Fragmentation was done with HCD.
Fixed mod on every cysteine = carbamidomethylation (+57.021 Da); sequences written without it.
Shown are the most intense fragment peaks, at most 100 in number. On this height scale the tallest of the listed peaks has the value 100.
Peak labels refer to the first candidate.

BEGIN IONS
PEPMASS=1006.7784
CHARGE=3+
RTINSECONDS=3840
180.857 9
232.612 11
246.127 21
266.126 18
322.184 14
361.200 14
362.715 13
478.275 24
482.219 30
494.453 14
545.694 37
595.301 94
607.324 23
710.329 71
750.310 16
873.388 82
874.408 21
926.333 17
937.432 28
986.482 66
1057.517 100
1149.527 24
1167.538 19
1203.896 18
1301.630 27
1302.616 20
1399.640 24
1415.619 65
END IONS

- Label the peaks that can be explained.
  266.126 b2, 322.184 y2, 361.200 b3-18, 478.275 b4, 482.219 y3, 595.301 y4, 607.324 b5, 710.329 y5, 873.388 y6, 937.432 b8, 986.482 y7, 1057.517 y8, 1149.527 b10-18, 1167.538 b10, 1415.619 y11

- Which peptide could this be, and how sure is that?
  - HQLVENTDETYCIDNEALYDICFR (99%)